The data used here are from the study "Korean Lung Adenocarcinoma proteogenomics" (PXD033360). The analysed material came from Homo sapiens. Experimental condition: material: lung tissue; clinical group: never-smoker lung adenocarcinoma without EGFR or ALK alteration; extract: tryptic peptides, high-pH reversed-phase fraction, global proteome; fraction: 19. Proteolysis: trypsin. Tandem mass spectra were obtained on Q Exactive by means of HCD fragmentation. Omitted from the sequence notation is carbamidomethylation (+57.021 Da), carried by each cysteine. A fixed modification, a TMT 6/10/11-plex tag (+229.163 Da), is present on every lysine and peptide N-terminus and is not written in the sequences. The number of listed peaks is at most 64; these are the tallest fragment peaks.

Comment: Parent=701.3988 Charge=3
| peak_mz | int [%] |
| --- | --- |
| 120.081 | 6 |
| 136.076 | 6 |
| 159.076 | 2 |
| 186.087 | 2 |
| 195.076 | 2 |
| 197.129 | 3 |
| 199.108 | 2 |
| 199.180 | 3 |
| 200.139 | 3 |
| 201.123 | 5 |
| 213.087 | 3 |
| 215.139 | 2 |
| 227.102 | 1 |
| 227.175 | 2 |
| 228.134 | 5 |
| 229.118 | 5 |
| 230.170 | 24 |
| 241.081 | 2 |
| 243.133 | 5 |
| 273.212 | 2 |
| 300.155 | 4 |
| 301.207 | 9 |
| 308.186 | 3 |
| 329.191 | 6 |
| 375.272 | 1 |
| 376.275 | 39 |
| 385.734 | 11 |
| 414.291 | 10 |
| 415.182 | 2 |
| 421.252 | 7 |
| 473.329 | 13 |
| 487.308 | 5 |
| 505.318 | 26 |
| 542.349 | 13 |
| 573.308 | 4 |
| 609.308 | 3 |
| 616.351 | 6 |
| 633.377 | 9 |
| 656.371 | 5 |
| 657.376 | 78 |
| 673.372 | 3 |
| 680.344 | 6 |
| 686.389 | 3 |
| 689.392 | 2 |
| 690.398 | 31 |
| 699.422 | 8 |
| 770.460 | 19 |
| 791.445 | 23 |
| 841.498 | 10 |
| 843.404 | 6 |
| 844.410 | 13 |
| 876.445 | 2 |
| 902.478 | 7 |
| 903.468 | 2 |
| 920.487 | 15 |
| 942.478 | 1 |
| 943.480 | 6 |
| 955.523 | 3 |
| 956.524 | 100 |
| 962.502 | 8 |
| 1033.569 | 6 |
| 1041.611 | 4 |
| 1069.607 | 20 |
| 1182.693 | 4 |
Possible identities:
- ALQDLADLLETGQEK	almost certain
PTMs: only the fixed ones
Precursor error: +3.5 ppm
Matched intensity: 78%
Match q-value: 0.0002
Protein: Nesprin-1 (SYNE1, Q8NF91)
Position in protein: 6594-6608
Taxon: Homo sapiens
Peaks accounted for: y1 (376.275) | y2 (505.318) | y3 (633.377) | y4 (690.398) | y5 (791.445) | y6 (920.487) | y7 (1033.569) | b1 (301.207) | b2 (414.291) | b3 (542.349) | b4 (657.376) | b5 (770.460) | b6 (841.498) | b7 (956.524) | b8 (1069.607) | b9 (1182.693) | y2-H2O (487.308) | y3-NH3 (616.351) | y3-H2O++ (308.186) | y4-NH3 (673.372) | y6-H2O (902.478) | y6-NH3 (903.468) | a1 (273.212) | a8 (1041.611) | internal TG (159.076) | internal GQ (186.087) | internal LL-CO (199.180) | internal DL-CO (201.123) | internal LE-CO (215.139) | internal LL (227.175) | internal DL (229.118) | internal LE (243.133) | internal DLA (300.155) | internal DLAD (415.182) | tag ion (230.170)